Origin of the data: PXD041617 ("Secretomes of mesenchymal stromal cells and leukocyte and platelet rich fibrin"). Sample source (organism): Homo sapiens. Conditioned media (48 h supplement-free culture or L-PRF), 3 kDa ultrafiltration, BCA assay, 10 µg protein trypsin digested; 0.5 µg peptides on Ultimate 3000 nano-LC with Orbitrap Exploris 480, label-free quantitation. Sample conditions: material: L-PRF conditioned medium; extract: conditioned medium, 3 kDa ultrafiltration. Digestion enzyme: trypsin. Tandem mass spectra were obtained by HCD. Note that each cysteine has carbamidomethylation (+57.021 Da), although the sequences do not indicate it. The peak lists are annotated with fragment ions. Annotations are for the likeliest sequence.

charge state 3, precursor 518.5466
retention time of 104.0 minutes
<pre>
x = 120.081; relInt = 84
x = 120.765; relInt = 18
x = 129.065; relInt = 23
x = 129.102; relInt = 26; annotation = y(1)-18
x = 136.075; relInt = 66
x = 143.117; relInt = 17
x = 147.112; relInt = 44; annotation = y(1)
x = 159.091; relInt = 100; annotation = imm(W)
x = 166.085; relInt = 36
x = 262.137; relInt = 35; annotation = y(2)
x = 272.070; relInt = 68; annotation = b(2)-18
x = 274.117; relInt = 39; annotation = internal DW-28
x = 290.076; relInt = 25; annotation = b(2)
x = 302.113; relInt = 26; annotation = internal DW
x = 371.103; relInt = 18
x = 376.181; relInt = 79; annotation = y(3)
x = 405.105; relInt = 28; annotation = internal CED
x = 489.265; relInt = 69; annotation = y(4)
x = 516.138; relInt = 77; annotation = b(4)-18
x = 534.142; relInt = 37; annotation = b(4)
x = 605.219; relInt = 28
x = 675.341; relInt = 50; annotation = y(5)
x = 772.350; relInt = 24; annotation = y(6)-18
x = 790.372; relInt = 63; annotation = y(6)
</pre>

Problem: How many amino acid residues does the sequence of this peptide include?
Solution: Length: 12 residues.

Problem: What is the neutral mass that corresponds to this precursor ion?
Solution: Take the m/z, subtract 1.00728, multiply what remains by 3, and you get 1552.618 Da.

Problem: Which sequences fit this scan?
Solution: {"ECEDVMDWINDK": "99%"}

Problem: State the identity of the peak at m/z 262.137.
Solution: Ion y(2) is the peak at m/z 262.137: the last 2 residues (DK), charge 1+.

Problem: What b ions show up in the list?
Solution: b2 and b4.